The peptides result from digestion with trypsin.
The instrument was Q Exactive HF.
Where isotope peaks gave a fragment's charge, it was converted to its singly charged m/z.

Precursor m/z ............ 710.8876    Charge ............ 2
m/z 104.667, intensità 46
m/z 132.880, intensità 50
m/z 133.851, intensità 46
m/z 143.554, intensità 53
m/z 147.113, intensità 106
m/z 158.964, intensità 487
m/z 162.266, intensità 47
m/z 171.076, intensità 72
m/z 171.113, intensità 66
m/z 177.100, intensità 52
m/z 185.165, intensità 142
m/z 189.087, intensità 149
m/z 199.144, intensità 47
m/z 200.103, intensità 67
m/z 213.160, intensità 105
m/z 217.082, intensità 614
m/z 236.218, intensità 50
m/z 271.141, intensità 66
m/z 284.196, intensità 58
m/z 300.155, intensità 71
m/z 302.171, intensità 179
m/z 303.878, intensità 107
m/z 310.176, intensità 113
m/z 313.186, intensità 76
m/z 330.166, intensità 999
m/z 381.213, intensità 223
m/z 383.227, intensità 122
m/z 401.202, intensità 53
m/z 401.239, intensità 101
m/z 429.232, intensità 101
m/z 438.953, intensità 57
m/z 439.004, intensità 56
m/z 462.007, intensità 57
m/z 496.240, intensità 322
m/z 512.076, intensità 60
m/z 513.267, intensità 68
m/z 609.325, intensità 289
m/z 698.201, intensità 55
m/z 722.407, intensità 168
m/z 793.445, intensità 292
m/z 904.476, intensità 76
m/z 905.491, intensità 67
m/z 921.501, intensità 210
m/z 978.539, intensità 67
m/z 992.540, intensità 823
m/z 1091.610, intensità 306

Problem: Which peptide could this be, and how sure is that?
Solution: TDLVAQAILDAYK
Chance of being right: 99%

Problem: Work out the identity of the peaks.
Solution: b3 (330.166), y9 (992.540), b2 (217.082), y4 (496.240), y10 (1091.610), y7 (793.445), y5 (609.325), y3 (381.213), y8 (921.501), a3 (302.171), y6 (722.407), a2 (189.087), int LV-CO (185.165), y2 (310.176), y1 (147.113), int LV (213.160), a4 (401.239), b4 (429.232), int QAI (313.186), y8-NH3 (904.476), int LDA (300.155), int AQ (200.103), int AQA (271.141), int VA (171.113), int LVA (284.196)

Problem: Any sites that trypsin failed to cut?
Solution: There are none.